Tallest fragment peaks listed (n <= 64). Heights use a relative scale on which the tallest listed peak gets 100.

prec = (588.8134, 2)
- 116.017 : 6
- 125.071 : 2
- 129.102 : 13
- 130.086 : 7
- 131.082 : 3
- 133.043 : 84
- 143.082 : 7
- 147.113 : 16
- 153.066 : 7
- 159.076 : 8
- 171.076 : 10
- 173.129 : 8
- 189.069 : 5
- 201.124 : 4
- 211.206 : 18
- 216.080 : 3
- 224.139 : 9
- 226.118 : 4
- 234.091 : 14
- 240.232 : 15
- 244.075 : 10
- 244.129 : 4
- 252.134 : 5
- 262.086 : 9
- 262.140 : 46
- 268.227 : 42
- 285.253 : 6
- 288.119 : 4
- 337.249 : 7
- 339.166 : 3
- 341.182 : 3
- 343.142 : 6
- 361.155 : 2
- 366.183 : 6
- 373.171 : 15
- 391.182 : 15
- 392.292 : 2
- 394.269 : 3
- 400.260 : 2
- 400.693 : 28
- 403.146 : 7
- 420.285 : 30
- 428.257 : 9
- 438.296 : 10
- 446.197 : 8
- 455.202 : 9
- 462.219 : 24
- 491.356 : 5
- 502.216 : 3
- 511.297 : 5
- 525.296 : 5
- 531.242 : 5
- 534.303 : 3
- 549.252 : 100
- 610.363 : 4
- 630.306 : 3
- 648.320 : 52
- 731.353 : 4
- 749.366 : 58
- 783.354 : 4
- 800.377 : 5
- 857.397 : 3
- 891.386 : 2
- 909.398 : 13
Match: [Myristoyl]-GC[Carbamidomethyl]TVSAEDK (prob. 0.90)
Elemental formula: C51H89N11O18S
Mass error: +1.2 ppm
Matched intensity: 76%
Bond coverage: 8 of 8
Precursor neutral mass: 1175.612 Da
Interpreted peaks: 129.102 y1-H2O, 130.086 y1-NH3, 131.082 int. SA-CO, 133.043 imm(C(cam)), 147.113 y1, 159.076 int. SA, 173.129 int. TV-CO, 201.124 int. TV, 234.091 int. C[Carbamidomethyl]T-CO, 240.232 a1, 244.075 int. C[Carbamidomethyl]T-H2O, 244.129 y2-H2O, 262.086 int. C[Carbamidomethyl]T, 262.140 y2, 268.227 b1, 288.119 int. SAE, 343.142 int. C[Carbamidomethyl]TV-H2O, 361.155 int. C[Carbamidomethyl]TV, 366.183 y7-H2O++, 373.171 y3-H2O, 391.182 y3, 400.260 a2, 403.146 int. SAED, 428.257 b2, 446.197 y8-H2O++, 455.202 y8++, 462.219 y4, 511.297 b3-H2O, 531.242 y5-H2O, 549.252 y5, 610.363 b4-H2O, 630.306 y6-H2O, 648.320 y6, 731.353 y7-H2O, 749.366 y7, 891.386 y8-H2O, 909.398 y8

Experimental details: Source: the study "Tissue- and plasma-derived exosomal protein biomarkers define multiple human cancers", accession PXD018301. The study covers Homo sapiens and Mus musculus. The sample: strain: 4T1 (breast cancer cell line); material: exosomes from cell culture supernatant; extract: sequential ultracentrifugation, tryptic digest. Proteolytic enzyme: trypsin. The technique used to fragment the peptides was HCD.